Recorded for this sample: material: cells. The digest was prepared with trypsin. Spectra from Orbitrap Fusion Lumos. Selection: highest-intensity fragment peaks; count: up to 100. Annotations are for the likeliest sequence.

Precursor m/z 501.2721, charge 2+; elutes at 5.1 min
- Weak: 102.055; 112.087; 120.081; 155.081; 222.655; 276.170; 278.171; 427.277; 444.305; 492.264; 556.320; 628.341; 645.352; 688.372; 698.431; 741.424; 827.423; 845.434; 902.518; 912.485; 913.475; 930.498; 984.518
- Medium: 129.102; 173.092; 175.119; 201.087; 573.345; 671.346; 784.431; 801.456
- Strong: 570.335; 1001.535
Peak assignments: y1 +R = 175.119, y3 +LR = 444.305, y4 +E = 573.345, y5 +D = 688.372, y6 +L = 801.456, y7 +E = 930.498, b2 +AE = 201.087, b7 = 827.423, y3-NH3 = 427.277, y4-NH3 = 556.320, y4-H2O++ = 278.171, y5-NH3 = 671.346, y6-NH3 = 784.431, y7-H2O = 912.485, y7-NH3 = 913.475, a2 = 173.092, precursor-H2O++ = 492.264, precursor = 1001.535, imm. E = 102.055, imm. R-NH3 = 112.087
Top hit: AELDELRR
Confidence: 0.99
Other possibilities: none
Elemental formula: C41H72N14O15 | Explained intensity: 78% | Backbone bonds with an ion: 6 of 7 | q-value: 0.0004 | Precursor neutral mass: 1000.530 Da | Stretches of unproven order: L6-R7